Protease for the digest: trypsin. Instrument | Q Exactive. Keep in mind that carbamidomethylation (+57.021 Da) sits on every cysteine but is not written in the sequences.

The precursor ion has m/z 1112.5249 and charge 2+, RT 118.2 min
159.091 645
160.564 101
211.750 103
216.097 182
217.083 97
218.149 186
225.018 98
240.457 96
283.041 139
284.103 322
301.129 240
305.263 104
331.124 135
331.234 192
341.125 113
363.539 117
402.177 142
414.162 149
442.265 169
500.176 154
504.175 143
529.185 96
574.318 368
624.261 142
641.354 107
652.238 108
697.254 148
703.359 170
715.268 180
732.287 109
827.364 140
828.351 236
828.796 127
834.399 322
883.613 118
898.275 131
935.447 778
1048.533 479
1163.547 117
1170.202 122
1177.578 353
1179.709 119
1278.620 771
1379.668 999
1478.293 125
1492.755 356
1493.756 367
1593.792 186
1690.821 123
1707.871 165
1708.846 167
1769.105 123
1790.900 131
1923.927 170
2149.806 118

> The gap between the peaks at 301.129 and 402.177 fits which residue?
The difference is 101.048, which corresponds to threonine (T), residue mass 101.048.

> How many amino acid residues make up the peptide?
19 residues long.

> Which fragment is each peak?
- 159.091: imm W
- 216.097: NT internal
- 217.083: TD internal
- 218.149: y2
- 284.103: b2-NH3
- 301.129: b2
- 331.124: NTD internal
- 331.234: y3
- 402.177: b3
- 442.265: y4-NH3
- 500.176: b4-NH3
- 504.175: MEDQ internal
- 574.318: y5
- 703.359: y6
- 715.268: b6-NH3
- 732.287: b6
- 827.364: b7-H2O
- 828.351: b7-NH3
- 834.399: y7
- 935.447: y8
- 1048.533: y9
- 1177.578: y10
- 1278.620: y11
- 1379.668: y12
- 1492.755: y13
- 1493.756: y13 isotope
- 1593.792: y14
- 1690.821: y15-NH3
- 1923.927: y17

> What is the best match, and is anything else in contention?
WNTDNTLTTEITMEDQLAK
Conf.: 99%
Other candidates: none

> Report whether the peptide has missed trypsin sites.
Count: 0.